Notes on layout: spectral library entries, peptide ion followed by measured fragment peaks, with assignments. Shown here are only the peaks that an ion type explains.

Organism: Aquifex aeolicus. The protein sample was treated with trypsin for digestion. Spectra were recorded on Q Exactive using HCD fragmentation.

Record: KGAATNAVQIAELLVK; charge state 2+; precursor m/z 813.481
185.165  7538 [LV-CO internal]
213.160  5530 [LV internal]
228.135  2351 [VQ internal]
246.182  3949 [y2]
314.173  2733 [IAE internal]
359.264  2060 [y3]
421.231  2306 [b9 2+]
472.349  3348 [y4]
513.287  3855 [b11 2+]
577.809  10000 [b12 2+]
634.361  2831 [b13 2+]
713.390  3404 [b8]
841.457  3469 [b9]
913.568  3510 [y8]
1154.613  2619 [b12]
1197.703  3189 [y11]
1267.698  3065 [b13]
1298.754  3068 [y12]
Conf.: 0.99

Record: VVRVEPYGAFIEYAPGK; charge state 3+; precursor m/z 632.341
191.117  405 [AF-CO internal]
201.124  745 [VE-CO internal]
204.134  1157 [y2]
215.139  646 [IE-CO internal]
219.113  329 [AF internal]
227.104  404 [EP internal]
229.119  390 [VE internal]
233.128  801 [PY-CO internal]
233.165  1556 [FI-CO internal]
243.133  997 [IE internal]
261.124  318 [PY internal]
261.159  512 [FI internal]
276.133  313 [GAF internal]
283.177  652 [b5-H2O 2+]
301.187  10000 [y3]
318.146  404 [PYG internal]
340.708  536 [b6 2+]
372.222  1920 [y4]
450.751  737 [b8 2+]
451.254  798 [b8 2+ 13C]
486.270  1809 [b9 2+]
535.287  1805 [y5]
559.804  533 [b10 2+]
583.355  1799 [b5]
646.323  686 [y6-H2O]
664.329  4407 [y6]
680.409  545 [b6]
680.866  363 [b12 2+]
777.414  2554 [y7]
815.476  537 [a7]
843.470  883 [b7]
900.496  3108 [b8]
924.479  833 [y8]
943.540  1311 [a9]
971.532  5708 [b9]
1052.549  633 [y10]
1090.604  1147 [a10]
1118.598  3176 [b10]
Conf.: 0.99

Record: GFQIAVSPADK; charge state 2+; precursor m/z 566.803
177.102  7915 [a2]
205.097  4363 [b2]
214.155  2310 [QI-CO internal]
242.150  949 [QI internal]
262.140  2014 [y2]
276.136  836 [FQ internal]
284.123  1570 [PAD internal]
305.160  949 [a3]
333.154  6685 [b3]
371.154  1355 [SPAD internal]
430.230  8555 [y4]
446.240  1198 [b4]
455.754  3567 [y9-H2O 2+]
517.263  7686 [y5]
616.330  5420 [y6]
687.366  10000 [y7]
800.452  7661 [y8]
911.486  2156 [y9-NH3]
928.517  1278 [y9]
Conf.: 0.99

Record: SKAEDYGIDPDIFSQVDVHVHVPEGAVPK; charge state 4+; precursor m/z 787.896
213.087  4658 [DP internal]
216.098  1177 [SQ internal]
216.135  1142 [b2]
226.154  1674 [y2-H2O]
244.165  9995 [y2]
326.171  1335 [IDP internal]
328.113  2888 [DPD internal]
343.234  958 [y3]
349.197  1135 [y7 2+]
416.215  952 [b4]
454.229  1111 [PEGAV internal]
531.240  1473 [b5]
585.320  1140 [y11 2+]
596.264  853 [b11 2+]
634.855  1539 [y12 2+]
692.375  1818 [y13 2+]
694.298  1663 [b6]
697.387  5669 [y7]
724.046  1786 [y20 3+]
741.905  3091 [y14 2+]
751.319  2435 [b7]
796.460  1238 [y8]
797.435  1545 [y15-NH3 2+]
805.939  1827 [y15 2+]
849.450  10000 [y16 2+]
864.409  3135 [b8]
912.453  919 [b25 3+]
914.472  1954 [y17-NH3 2+]
922.984  6860 [y17 2+]
923.486  9385 [y17 2+ 13C]
933.516  2561 [y9]
979.426  7363 [b9]
1001.509  1370 [b28 3+]
1032.580  1716 [y10]
1085.561  1658 [y20 2+]
1169.648  972 [y11]
1191.514  7871 [b11]
1304.605  3047 [b12]
Conf.: 0.99

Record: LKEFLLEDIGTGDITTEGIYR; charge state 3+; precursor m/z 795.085
159.075  434 [GT internal]
175.119  1028 [y1]
187.144  436 [IT-CO internal]
215.139  805 [IT internal]
242.186  638 [b2]
245.076  597 [ED internal]
286.139  514 [DIG internal]
331.123  792 [GTGD internal]
338.181  1138 [y2]
358.161  813 [LED internal]
387.187  511 [DIGT internal]
508.288  3086 [y4]
518.296  708 [b4]
631.379  1096 [b5]
637.332  2252 [y5]
716.370  528 [b13 2+]
738.375  4600 [y6]
744.466  1127 [b6]
839.425  10000 [y7]
873.506  732 [b7]
952.509  2228 [y8]
988.539  1392 [b8]
1067.529  1372 [y9]
1101.619  1218 [b9]
1124.564  2419 [y10]
1158.646  528 [b10]
1225.602  545 [y11]
1264.616  829 [y12-H2O]
1282.619  1890 [y12]
1431.740  2007 [b13]
Conf.: 0.99